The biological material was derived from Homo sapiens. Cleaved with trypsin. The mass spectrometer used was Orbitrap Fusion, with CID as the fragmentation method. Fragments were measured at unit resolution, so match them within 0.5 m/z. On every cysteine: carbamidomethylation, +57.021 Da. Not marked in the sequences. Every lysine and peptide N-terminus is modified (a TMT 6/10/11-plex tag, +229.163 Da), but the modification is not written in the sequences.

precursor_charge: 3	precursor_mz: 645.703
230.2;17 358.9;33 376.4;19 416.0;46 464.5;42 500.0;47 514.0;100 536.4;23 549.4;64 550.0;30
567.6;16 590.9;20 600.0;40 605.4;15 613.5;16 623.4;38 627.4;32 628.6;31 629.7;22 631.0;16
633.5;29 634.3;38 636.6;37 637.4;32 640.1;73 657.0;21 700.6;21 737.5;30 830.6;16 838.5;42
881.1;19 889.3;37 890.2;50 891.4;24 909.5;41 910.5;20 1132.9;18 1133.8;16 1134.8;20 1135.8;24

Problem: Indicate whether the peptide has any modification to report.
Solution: No modifications to list.

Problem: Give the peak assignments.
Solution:
358.9 → b2 2+
376.4 → y1
416.0 → b3 2+
464.5 → b4 2+
514.0 → b5 2+
536.4 → y2
549.4 → b6 2+
590.9 → b7-H2O 2+
600.0 → b7 2+
605.4 → y3-H2O
623.4 → y3
640.1 → precursor-H2O 3+
657.0 → b8 2+
700.6 → b9 2+
737.5 → y4
830.6 → b3
838.5 → y5
909.5 → y6
910.5 → y6 isotope

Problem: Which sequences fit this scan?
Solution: KENPVATNSCK 99%

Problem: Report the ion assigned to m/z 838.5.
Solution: The m/z 838.5 peak is y5, meaning the last 5 residues (TNSCK), charge 1+.

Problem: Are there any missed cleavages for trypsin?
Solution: 1, located after K1.